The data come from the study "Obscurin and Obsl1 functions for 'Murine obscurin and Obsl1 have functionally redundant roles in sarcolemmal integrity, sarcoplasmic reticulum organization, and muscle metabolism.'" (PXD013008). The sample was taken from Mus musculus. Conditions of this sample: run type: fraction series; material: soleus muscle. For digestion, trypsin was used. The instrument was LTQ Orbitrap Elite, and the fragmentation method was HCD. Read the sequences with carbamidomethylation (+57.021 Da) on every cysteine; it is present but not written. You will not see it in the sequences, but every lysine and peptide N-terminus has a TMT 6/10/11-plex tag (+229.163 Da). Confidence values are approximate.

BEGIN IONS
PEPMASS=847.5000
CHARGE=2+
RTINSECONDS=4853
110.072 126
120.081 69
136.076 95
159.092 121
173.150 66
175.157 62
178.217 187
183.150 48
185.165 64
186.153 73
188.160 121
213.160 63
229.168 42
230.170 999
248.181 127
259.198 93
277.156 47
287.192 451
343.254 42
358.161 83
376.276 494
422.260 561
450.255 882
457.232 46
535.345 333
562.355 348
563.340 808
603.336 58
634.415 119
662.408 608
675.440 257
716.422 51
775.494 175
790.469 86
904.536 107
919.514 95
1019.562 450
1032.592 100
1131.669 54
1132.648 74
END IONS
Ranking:
1. GYIVIEDLWK (prob. 0.99)
Precursor mass error: -0.1 ppm
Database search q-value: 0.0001
Protein match: MICOS complex subunit Mic26 (Apoo, Q9DCZ4)
Residues: 173-182
Measured neutral mass: 1692.985 Da
Residues the ladder does not order: none
Marked peaks: {"y1": 376.276, "y2": 562.355, "y3": 675.440, "y4": 790.469, "y5": 919.514, "y6": 1032.592, "y7": 1131.669, "b1": 287.192, "b2": 450.255, "b3": 563.340, "b4": 662.408, "b5": 775.494, "b6": 904.536, "b7": 1019.562, "b8": 1132.648, "a1": 259.198, "a2": 422.260, "a3": 535.345, "a4": 634.415, "internal IV-CO": 185.165, "internal IV": 213.160, "internal YI": 277.156, "internal IED": 358.161, "internal VIED": 457.232, "Imm-Y": 136.076, "Imm-W": 159.092, "tag ion": 230.170}